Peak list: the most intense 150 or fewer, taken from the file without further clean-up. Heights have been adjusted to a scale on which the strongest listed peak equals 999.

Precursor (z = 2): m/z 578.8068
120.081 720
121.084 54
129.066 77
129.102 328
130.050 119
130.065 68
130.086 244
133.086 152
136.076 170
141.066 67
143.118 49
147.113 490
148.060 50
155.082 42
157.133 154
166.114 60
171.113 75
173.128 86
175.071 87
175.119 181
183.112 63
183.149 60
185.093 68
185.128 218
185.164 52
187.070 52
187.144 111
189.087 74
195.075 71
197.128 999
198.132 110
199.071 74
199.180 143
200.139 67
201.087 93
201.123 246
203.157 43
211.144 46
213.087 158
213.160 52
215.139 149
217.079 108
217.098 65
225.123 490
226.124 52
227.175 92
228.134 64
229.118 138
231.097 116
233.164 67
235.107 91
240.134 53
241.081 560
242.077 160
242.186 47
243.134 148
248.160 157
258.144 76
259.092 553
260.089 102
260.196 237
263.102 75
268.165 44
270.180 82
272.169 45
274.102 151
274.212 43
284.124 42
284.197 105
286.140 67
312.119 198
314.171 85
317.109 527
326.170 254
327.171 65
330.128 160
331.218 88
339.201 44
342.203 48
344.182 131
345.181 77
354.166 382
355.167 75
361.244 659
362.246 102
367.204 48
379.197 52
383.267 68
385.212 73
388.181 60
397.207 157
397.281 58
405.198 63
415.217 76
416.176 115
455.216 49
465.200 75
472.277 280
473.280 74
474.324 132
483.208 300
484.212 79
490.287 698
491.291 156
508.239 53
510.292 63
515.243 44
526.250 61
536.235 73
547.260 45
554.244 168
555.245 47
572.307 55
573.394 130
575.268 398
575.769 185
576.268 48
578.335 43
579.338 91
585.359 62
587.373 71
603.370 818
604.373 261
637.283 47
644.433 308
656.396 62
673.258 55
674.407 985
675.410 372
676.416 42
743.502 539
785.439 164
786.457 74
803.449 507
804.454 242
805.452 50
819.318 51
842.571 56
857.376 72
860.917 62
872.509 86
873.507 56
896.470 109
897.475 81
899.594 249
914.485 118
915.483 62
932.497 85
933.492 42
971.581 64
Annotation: y1 +K 147.11, y2 +L 260.20, y3 +T 361.24, y4 +E 490.29, y5 +L 603.37, y6 +A 674.41, y7 +E 803.45, y8 +E 932.50, b2 +(pyro)-QL 225.12, b3 +E 354.17, b4 +E 483.21, b5 +A 554.24, y1-H2O 129.10, y1-NH3 130.09, y2-H2O 242.19, y4-H2O 472.28, y5-H2O 585.36, y6-H2O 656.40, y7-H2O 785.44, y8-H2O 914.49, b4-H2O 465.20, b5-H2O 536.24, a2 197.13, a3 326.17, a4 455.22, a5 526.25, internal AL-CO 157.13, internal AL 185.13, internal TL-CO 187.14, internal EA 201.09, internal ET-H2O 213.09, internal TL 215.14, internal ET 231.10, internal EE-H2O 241.08, internal LE 243.13, internal EE 259.09, internal EEA-H2O 312.12, internal EAL 314.17, internal EEA 330.13, internal LET 344.18, internal ALET 415.22, a2 M+1 198.13, a3 M+1 327.17, b3 M+1 355.17, y3 M+1 362.25, y4-H2O M+1 473.28, b4 M+1 484.21, y4 M+1 491.29, b5 M+1 555.25, y5 M+1 604.37, y6 M+1 675.41, y6 M+2 676.42, y7 M+1 804.45, y7 M+2 805.45, y8-H2O M+1 915.48, y8 M+1 933.49
Ranking:
- (pyro)-QLEEALETLK (confidence 0.99)
Calculated mass: 1155.6023 Da | Error: -2.8 ppm | Intensity explained: 58% | Precursor neutral mass: 1155.599 Da | Order not shown by the fragments: Q1-L2

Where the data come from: Sample origin: Homo sapiens. The experiment used HCD for fragmentation.